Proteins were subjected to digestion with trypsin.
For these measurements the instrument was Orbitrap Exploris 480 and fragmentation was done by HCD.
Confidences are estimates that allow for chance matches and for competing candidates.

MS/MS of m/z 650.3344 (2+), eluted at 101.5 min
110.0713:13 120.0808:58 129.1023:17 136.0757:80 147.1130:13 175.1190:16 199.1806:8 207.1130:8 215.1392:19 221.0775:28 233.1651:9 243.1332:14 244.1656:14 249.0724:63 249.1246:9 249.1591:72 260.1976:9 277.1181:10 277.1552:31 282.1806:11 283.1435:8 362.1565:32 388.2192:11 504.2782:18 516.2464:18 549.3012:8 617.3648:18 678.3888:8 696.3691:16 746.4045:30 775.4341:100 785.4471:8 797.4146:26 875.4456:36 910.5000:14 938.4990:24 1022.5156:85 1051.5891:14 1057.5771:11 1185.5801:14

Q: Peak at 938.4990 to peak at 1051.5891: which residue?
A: The gap is 113.0901, which matches leucine or isoleucine (L/I), residue mass 113.0841.

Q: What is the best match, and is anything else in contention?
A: VC[+45.9877]LYPGFVDLK (confidence 90%)

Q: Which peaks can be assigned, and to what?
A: 120.08 is immonium F; 129.10 is y1-H2O; 136.08 is immonium Y; 147.11 is y1; 221.08 is a2; 249.07 is b2; 260.20 is y2; 362.16 is b3; 388.22 is y7++; 516.25 is internal PGFVD; 678.39 is y6; 775.43 is y7; 938.50 is y8; 1051.59 is y9
Likely interfering peptide: LYFEELSLER, charge 2, m/z 649.83; its peaks: 175.12 is y1; 277.16 is b2; 504.28 is y4; 617.36 is y5; 746.40 is y6; 875.45 is y7; 1022.52 is y8; 1185.58 is y9